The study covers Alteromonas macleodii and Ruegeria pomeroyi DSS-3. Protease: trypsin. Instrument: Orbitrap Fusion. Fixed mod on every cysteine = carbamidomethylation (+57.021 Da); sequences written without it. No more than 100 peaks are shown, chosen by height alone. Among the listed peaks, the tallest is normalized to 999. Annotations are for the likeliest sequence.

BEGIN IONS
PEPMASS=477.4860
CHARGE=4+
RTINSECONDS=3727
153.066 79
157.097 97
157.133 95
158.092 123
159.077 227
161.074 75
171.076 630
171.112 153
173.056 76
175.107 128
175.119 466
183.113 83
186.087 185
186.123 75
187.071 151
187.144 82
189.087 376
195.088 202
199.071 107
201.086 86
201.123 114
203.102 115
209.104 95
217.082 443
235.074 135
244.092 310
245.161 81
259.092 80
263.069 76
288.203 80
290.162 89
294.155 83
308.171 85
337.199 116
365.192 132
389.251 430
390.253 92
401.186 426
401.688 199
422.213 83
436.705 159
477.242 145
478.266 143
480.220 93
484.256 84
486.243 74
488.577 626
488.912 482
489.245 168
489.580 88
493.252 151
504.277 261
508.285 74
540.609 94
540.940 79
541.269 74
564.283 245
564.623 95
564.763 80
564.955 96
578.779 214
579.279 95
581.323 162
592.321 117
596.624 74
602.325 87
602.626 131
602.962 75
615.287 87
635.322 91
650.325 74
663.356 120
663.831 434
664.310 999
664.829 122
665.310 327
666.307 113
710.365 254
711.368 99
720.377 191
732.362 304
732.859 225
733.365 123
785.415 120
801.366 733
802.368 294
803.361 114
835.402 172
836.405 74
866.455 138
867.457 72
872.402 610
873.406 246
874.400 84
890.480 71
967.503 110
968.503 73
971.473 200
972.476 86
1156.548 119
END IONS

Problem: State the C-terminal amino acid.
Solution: Arginine (R)

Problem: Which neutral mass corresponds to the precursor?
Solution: 1905.915 Da [(m/z − 1.00728) × 4].

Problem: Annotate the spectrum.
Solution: 175.119 -> y1 +R; 389.251 -> y3 +LT; 504.277 -> y4 +D; 664.310 -> y5 +C; 801.366 -> y6 +H; 401.186 -> y6 2+; 872.402 -> y7 +A; 436.705 -> y7 2+; 971.473 -> y8 +V; 486.243 -> y8 2+; 1156.548 -> y10 +GQ; 578.779 -> y10 2+; 635.322 -> y11 2+ +L; 663.831 -> y12 2+ +G; 732.362 -> y13 2+ +H; 488.577 -> y13 3+; 540.609 -> y15 3+ +GV; 564.283 -> y16 3+ +A; 602.626 -> y17 3+ +D; 217.082 -> b2 +TD; 158.092 -> y1-NH3; 186.123 -> y3-H2O 2+; 199.071 -> b2-H2O; 189.087 -> a2; 157.097 -> internal GV; 159.077 -> internal DA-CO; 171.112 -> internal GL; 186.087 -> internal GQ; 187.071 -> internal DA; 195.088 -> internal HG; 209.104 -> internal AH; 244.092 -> internal DAG; 294.155 -> internal GVH; 308.171 -> internal HGL; 365.192 -> internal AGVH; 390.253 -> y3 M+1; 401.688 -> y6 2+ M+1; 488.912 -> y13 3+ M+1; 489.245 -> y13 3+ M+2; 489.580 -> y13 3+ M+3; 540.940 -> y15 3+ M+1; 579.279 -> y10 2+ M+1; 602.962 -> y17 3+ M+1; 665.310 -> y5 M+1; 666.307 -> y5 M+2; 732.859 -> y13 2+ M+1; 733.365 -> y13 2+ M+2; 802.368 -> y6 M+1; 873.406 -> y7 M+1; 972.476 -> y8 M+1

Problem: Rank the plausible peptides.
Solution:
#1 TDAGVHGLGQVAHCDLTR - almost certain

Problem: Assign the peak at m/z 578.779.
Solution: Peak at m/z 578.779, assigned y10 2+: the last 10 residues (GQVAHCDLTR), charge 2+.

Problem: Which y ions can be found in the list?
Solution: y1, y3, y4, y5, y6, y7, y8, y10, y11, y12, y13, y15, y16 and y17.

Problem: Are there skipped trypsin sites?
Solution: None.